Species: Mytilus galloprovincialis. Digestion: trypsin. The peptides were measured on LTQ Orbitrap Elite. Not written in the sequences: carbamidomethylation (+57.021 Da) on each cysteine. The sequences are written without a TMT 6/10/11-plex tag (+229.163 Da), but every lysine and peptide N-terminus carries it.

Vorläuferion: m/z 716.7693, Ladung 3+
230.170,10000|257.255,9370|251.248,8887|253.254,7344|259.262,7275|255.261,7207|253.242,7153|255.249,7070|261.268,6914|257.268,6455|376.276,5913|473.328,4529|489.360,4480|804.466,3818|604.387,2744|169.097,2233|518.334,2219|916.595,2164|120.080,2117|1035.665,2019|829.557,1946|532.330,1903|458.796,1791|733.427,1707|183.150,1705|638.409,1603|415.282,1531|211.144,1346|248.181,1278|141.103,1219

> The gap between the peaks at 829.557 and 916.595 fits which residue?
The residue matching the gap of 87.038 is serine (S), residue mass 87.032.

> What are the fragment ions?
376.276  y1 +K
489.360  y2 +L
604.387  y3 +D
733.427  y4 +E
804.466  y5 +A
829.557  b3 +KLE
415.282  b3(2+)
916.595  b4 +S
458.796  b4(2+)
532.330  b5(2+) +F
120.080  Imm-F
230.170  intact tag

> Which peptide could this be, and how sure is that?
* KLESFPALAEDLK	0.99

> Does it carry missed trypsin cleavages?
1, on the C-terminal side of K1.

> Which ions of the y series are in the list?
y1, y2, y3, y4 and y5.